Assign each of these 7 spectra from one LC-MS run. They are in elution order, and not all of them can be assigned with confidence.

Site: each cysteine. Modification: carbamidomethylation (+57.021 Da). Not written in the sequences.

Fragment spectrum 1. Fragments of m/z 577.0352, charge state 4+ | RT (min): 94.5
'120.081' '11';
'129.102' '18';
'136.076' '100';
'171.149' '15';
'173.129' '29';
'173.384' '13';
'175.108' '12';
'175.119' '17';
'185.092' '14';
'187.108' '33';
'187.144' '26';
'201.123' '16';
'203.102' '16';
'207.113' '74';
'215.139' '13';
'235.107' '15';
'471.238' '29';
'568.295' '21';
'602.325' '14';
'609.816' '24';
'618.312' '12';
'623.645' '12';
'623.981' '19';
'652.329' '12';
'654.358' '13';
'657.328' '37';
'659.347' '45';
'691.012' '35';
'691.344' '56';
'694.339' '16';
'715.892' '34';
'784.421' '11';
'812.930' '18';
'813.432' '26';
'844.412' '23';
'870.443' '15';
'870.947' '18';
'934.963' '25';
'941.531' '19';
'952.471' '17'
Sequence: AYTTEDGHIVTFRPDLN[Deamidated]AQR
How sure: tentative
Also possible: AYTTEDGHIVTFRPDLNAQ[Deamidated]R [doubtful]
Neutral mass: 2304.112 Da
Annotation (best match):
'120.081' '11' [imm. F];
'129.102' '18' [?];
'136.076' '100' [imm. Y];
'171.149' '15' [?];
'173.129' '29' [internal-VT-CO];
'173.384' '13' [?];
'175.108' '12' [internal-TT-CO];
'175.119' '17' [y1];
'185.092' '14' [internal-TT-H2O];
'187.108' '33' [?];
'187.144' '26' [?];
'201.123' '16' [internal-VT];
'203.102' '16' [internal-TT];
'207.113' '74' [a2];
'215.139' '13' [?];
'235.107' '15' [b2];
'471.238' '29' [?];
'568.295' '21' [?];
'602.325' '14' [y5];
'609.816' '24' [y10^2];
'618.312' '12' [?];
'623.645' '12' [y16^3];
'623.981' '19' [y16^3 M+1];
'652.329' '12' [?];
'654.358' '13' [?];
'657.328' '37' [y17^3];
'659.347' '45' [y11^2];
'691.012' '35' [y18^3];
'691.344' '56' [y18^3 M+1];
'694.339' '16' [?];
'715.892' '34' [y12^2];
'784.421' '11' [y13^2];
'812.930' '18' [y14^2];
'813.432' '26' [y14^2 M+1];
'844.412' '23' [?];
'870.443' '15' [y15^2];
'870.947' '18' [y15^2 M+1];
'934.963' '25' [y16^2];
'941.531' '19' [?];
'952.471' '17' [?]

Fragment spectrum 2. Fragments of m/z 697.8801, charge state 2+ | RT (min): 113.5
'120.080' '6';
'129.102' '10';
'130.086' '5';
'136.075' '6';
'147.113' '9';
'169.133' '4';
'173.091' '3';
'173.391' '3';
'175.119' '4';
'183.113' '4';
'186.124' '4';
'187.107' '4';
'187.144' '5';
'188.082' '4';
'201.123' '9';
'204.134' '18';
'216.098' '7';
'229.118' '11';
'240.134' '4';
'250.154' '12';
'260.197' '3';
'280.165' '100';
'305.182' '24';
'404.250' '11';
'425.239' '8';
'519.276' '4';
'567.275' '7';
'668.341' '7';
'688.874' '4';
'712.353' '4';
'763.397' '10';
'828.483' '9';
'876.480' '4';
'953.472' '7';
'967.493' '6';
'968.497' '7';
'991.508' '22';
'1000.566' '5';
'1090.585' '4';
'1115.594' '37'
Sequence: LPSD[Dehydrated]ATPVLDVTGK
How sure: leaning
Also possible: LPS[Dehydrated]DATPVLDVTGK [doubtful]
Neutral mass: 1393.746 Da
Annotation (best match):
'120.080' '6' [?];
'129.102' '10' [y1-H2O];
'130.086' '5' [y1-NH3];
'136.075' '6' [?];
'147.113' '9' [y1];
'169.133' '4' [?];
'173.091' '3' [internal-AT];
'173.391' '3' [?];
'175.119' '4' [?];
'183.113' '4' [internal-VT-H2O];
'186.124' '4' [y2-H2O];
'187.107' '4' [y2-NH3];
'187.144' '5' [?];
'188.082' '4' [?];
'201.123' '9' [internal-VT];
'204.134' '18' [y2];
'216.098' '7' [?];
'229.118' '11' [internal-LD];
'240.134' '4' [?];
'250.154' '12' [?];
'260.197' '3' [?];
'280.165' '100' [b3-H2O];
'305.182' '24' [y3];
'404.250' '11' [y4];
'425.239' '8' [internal-PVLD];
'519.276' '4' [y5];
'567.275' '7' [b6];
'668.341' '7' [?];
'688.874' '4' [p-H2O^2];
'712.353' '4' [?];
'763.397' '10' [b8];
'828.483' '9' [y8];
'876.480' '4' [b9];
'953.472' '7' [?];
'967.493' '6' [?];
'968.497' '7' [?];
'991.508' '22' [b10];
'1000.566' '5' [y10];
'1090.585' '4' [b11];
'1115.594' '37' [?]

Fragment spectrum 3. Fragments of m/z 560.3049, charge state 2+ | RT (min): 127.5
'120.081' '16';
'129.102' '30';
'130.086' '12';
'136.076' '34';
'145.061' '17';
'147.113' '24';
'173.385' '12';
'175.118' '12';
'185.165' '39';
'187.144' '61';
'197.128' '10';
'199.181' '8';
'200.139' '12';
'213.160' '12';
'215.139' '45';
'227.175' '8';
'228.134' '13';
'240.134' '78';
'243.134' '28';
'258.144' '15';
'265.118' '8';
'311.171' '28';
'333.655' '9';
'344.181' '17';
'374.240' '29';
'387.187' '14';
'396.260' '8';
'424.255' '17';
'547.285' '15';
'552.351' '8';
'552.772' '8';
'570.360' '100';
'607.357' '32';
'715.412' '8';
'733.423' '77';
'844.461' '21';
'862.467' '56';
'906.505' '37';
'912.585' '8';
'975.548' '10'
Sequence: [Carbamyl]-TLEYPVNLK
How sure: fairly confident
Also possible: -
Error: -1.7 ppm
Bonds covered: 6 of 8
Neutral mass: 1118.595 Da
Annotation:
'120.081' '16' [?];
'129.102' '30' [y1-H2O];
'130.086' '12' [y1-NH3];
'136.076' '34' [imm. Y];
'145.061' '17' [b1];
'147.113' '24' [y1];
'173.385' '12' [?];
'175.118' '12' [?];
'185.165' '39' [?];
'187.144' '61' [?];
'197.128' '10' [internal-PV];
'199.181' '8' [?];
'200.139' '12' [internal-NL-CO];
'213.160' '12' [?];
'215.139' '45' [internal-LE-CO];
'227.175' '8' [?];
'228.134' '13' [internal-NL];
'240.134' '78' [b2-H2O];
'243.134' '28' [internal-LE];
'258.144' '15' [b2];
'265.118' '8' [?];
'311.171' '28' [internal-PVN];
'333.655' '9' [?];
'344.181' '17' [?];
'374.240' '29' [y3];
'387.187' '14' [b3];
'396.260' '8' [?];
'424.255' '17' [internal-PVNL];
'547.285' '15' [?];
'552.351' '8' [?];
'552.772' '8' [?];
'570.360' '100' [y5];
'607.357' '32' [?];
'715.412' '8' [?];
'733.423' '77' [y6];
'844.461' '21' [y7-H2O];
'862.467' '56' [y7];
'906.505' '37' [?];
'912.585' '8' [?];
'975.548' '10' [y8]

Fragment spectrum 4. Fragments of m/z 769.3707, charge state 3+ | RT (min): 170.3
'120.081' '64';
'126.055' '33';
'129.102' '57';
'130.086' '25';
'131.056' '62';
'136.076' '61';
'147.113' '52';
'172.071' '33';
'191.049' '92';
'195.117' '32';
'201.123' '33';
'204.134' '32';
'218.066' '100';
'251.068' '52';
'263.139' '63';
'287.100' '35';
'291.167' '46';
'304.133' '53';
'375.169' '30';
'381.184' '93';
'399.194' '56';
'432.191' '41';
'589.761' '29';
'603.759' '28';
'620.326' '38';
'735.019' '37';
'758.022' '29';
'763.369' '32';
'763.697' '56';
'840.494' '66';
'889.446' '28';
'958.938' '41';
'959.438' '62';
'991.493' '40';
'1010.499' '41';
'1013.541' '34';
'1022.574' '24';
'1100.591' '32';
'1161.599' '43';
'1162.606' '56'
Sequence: NGDLEEIFLHPGESVIQVSGK with a calcium ion in place of two protons (+37.947 Da); the site is not settled
How sure: tentative
Also possible: -
Neutral mass: 2305.090 Da
Annotation:
'120.081' '64' [imm. F];
'126.055' '33' [?];
'129.102' '57' [y1-H2O];
'130.086' '25' [y1-NH3];
'131.056' '62' [?];
'136.076' '61' [?];
'147.113' '52' [y1];
'172.071' '33' [b2];
'191.049' '92' [?];
'195.117' '32' [?];
'201.123' '33' [?];
'204.134' '32' [y2];
'218.066' '100' [?];
'251.068' '52' [?];
'263.139' '63' [?];
'287.100' '35' [b3];
'291.167' '46' [y3];
'304.133' '53' [?];
'375.169' '30' [?];
'381.184' '93' [?];
'399.194' '56' [?];
'432.191' '41' [?];
'589.761' '29' [?];
'603.759' '28' [b10^2];
'620.326' '38' [?];
'735.019' '37' [?];
'758.022' '29' [?];
'763.369' '32' [p-H2O^3];
'763.697' '56' [p-NH3^3];
'840.494' '66' [?];
'889.446' '28' [y16^2];
'958.938' '41' [b17^2];
'959.438' '62' [b17^2 M+1];
'991.493' '40' [?];
'1010.499' '41' [y18^2];
'1013.541' '34' [?];
'1022.574' '24' [?];
'1100.591' '32' [y11];
'1161.599' '43' [?];
'1162.606' '56' [?]

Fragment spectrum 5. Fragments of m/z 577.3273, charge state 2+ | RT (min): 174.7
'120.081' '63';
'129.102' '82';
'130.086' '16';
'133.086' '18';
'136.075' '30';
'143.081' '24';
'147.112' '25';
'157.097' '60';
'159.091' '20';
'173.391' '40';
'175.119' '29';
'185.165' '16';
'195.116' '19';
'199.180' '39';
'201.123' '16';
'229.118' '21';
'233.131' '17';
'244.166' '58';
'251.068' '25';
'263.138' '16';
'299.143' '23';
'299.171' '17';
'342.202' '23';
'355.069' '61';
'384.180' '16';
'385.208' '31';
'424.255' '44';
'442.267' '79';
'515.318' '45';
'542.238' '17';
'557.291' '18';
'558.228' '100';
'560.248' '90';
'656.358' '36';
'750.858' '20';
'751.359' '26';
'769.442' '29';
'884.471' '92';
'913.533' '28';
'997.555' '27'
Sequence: [Carbamyl]-LIDIVDPTPK
How sure: fairly confident
Also possible: -
Error: +0.9 ppm
Bonds covered: 8 of 9
Neutral mass: 1152.640 Da
Annotation:
'120.081' '63' [?];
'129.102' '82' [a1];
'130.086' '16' [y1-NH3];
'133.086' '18' [?];
'136.075' '30' [?];
'143.081' '24' [?];
'147.112' '25' [y1];
'157.097' '60' [b1];
'159.091' '20' [?];
'173.391' '40' [?];
'175.119' '29' [?];
'185.165' '16' [?];
'195.116' '19' [?];
'199.180' '39' [?];
'201.123' '16' [internal-ID-CO];
'229.118' '21' [internal-ID];
'233.131' '17' [?];
'244.166' '58' [y2];
'251.068' '25' [?];
'263.138' '16' [?];
'299.143' '23' [?];
'299.171' '17' [?];
'342.202' '23' [internal-IDI];
'355.069' '61' [?];
'384.180' '16' [?];
'385.208' '31' [b3];
'424.255' '44' [y4-H2O];
'442.267' '79' [y4];
'515.318' '45' [?];
'542.238' '17' [?];
'557.291' '18' [y5];
'558.228' '100' [?];
'560.248' '90' [?];
'656.358' '36' [y6];
'750.858' '20' [?];
'751.359' '26' [?];
'769.442' '29' [y7];
'884.471' '92' [y8];
'913.533' '28' [?];
'997.555' '27' [y9]

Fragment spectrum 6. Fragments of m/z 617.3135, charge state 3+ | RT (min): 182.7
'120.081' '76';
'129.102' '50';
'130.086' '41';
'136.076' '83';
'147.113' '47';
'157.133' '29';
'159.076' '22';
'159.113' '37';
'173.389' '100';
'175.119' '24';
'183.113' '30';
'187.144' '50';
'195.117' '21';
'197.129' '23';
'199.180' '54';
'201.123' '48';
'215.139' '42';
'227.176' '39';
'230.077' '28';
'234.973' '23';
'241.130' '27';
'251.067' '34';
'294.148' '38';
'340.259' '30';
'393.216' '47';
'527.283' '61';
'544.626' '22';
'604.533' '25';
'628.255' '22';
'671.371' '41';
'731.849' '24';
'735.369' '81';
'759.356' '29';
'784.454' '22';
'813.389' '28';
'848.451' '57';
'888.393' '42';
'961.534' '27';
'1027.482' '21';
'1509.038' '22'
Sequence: ITETDAQELIDNIVM[Oxidation]K with an M+1 precursor
How sure: tentative
Also possible: ITETDAQEIIDNLVM[Oxidation]K with an M+1 precursor [tentative]
Neutral mass: 1848.919 Da (M+1 peak)
Annotation (best match):
'120.081' '76' [?];
'129.102' '50' [y1-H2O];
'130.086' '41' [y1-NH3];
'136.076' '83' [?];
'147.113' '47' [y1];
'157.133' '29' [?];
'159.076' '22' [?];
'159.113' '37' [?];
'173.389' '100' [?];
'175.119' '24' [?];
'183.113' '30' [?];
'187.144' '50' [a2];
'195.117' '21' [?];
'197.129' '23' [b2-H2O];
'199.180' '54' [?];
'201.123' '48' [?];
'215.139' '42' [b2];
'227.176' '39' [?];
'230.077' '28' [?];
'234.973' '23' [?];
'241.130' '27' [?];
'251.067' '34' [?];
'294.148' '38' [y2];
'340.259' '30' [?];
'393.216' '47' [y3];
'527.283' '61' [?];
'544.626' '22' [?];
'604.533' '25' [?];
'628.255' '22' [?];
'671.371' '41' [y6-CH4SO];
'731.849' '24' [?];
'735.369' '81' [y6];
'759.356' '29' [b7];
'784.454' '22' [y7-CH4SO];
'813.389' '28' [?];
'848.451' '57' [y7];
'888.393' '42' [b8];
'961.534' '27' [y8];
'1027.482' '21' [?];
'1509.038' '22' [?]

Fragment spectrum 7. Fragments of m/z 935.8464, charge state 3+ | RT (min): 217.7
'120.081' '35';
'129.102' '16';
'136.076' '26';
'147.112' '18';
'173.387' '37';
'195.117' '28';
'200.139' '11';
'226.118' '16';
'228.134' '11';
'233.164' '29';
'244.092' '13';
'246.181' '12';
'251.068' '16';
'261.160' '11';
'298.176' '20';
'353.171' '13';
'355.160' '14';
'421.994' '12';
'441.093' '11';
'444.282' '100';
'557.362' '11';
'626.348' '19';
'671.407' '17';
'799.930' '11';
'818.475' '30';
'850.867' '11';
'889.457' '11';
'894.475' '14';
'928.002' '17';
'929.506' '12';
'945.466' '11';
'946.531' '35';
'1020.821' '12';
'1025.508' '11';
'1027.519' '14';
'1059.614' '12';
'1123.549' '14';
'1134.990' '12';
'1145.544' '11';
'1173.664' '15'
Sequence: FIPLSTNIFEDQLLNIQFNIPTVK with an M+1 precursor
How sure: fairly confident
Also possible: -
Bonds covered: 10 of 23
Neutral mass: 2804.517 Da (M+1 peak)
Annotation:
'120.081' '35' [imm. F];
'129.102' '16' [y1-H2O];
'136.076' '26' [?];
'147.112' '18' [y1];
'173.387' '37' [?];
'195.117' '28' [?];
'200.139' '11' [internal-NI-CO];
'226.118' '16' [?];
'228.134' '11' [internal-NI];
'233.164' '29' [a2];
'244.092' '13' [internal-DQ];
'246.181' '12' [y2];
'251.068' '16' [?];
'261.160' '11' [b2];
'298.176' '20' [internal-PLS];
'353.171' '13' [?];
'355.160' '14' [?];
'421.994' '12' [?];
'441.093' '11' [?];
'444.282' '100' [y4];
'557.362' '11' [y5];
'626.348' '19' [internal-PLSTNI];
'671.407' '17' [y6];
'799.930' '11' [?];
'818.475' '30' [y7];
'850.867' '11' [?];
'889.457' '11' [?];
'894.475' '14' [?];
'928.002' '17' [?];
'929.506' '12' [p-H2O^3];
'945.466' '11' [?];
'946.531' '35' [y8];
'1020.821' '12' [?];
'1025.508' '11' [?];
'1027.519' '14' [?];
'1059.614' '12' [y9];
'1123.549' '14' [?];
'1134.990' '12' [?];
'1145.544' '11' [?];
'1173.664' '15' [y10]

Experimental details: Fecal microbes isolated by differential centrifugation; triflic acid protein extraction, reduction, alkylation, trypsin digestion (or FP-probe streptavidin enrichment); C18 desalting; 4 h nano C18 gradient; Orbitrap Fusion DDA, MS1 120K, MS2 30K. Conditions of this sample: organism: human gut microbiota; material: fecal microbes (stool). Enzyme used for proteolysis: trypsin. Fragmentation by HCD; spectra measured on Orbitrap Fusion.